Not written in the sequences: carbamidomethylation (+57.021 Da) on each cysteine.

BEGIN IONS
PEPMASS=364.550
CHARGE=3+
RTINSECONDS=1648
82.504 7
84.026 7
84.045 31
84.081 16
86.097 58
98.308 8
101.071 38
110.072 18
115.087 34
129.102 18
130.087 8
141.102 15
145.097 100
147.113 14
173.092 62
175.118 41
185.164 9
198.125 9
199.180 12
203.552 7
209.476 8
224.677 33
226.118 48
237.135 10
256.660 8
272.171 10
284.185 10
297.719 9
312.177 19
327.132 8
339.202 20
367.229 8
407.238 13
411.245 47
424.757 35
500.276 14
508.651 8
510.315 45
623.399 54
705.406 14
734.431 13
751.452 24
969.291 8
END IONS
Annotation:
y1 +R: 175.118
y2 +H: 312.177
y3 +V: 411.245
y4 +V: 510.315
y5 +L: 623.399
y6 +Q: 751.452
y7 2+ +P: 424.757
b2 +TA: 173.092
y6-NH3: 734.431
b3-H2O: 226.118
a2: 145.097
internal VH: 237.135
internal PQL: 339.202
immonium Q-NH3: 84.045
immonium L/I: 86.097
immonium Q: 101.071
immonium H: 110.072
Assignment: TAAPQLVVHR
Match confidence: firm, 99%
Could also be: none close
Monoisotopic mass: 1090.6247 Da; Cleavages seen: 8 of 9; Protein match: 6-phosphogluconolactonase (pgl, A0ABY6I3N1); Order not shown by the fragments: T1-A2

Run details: Species sampled: Streptomyces peucetius subsp. caesius. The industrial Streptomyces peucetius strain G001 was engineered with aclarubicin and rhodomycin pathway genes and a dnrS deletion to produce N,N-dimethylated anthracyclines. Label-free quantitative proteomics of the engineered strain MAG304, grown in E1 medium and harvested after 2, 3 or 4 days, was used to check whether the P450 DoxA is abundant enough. The protease used was trypsin. The fragmentation method was HCD, and the measurements were made on Q Exactive HF.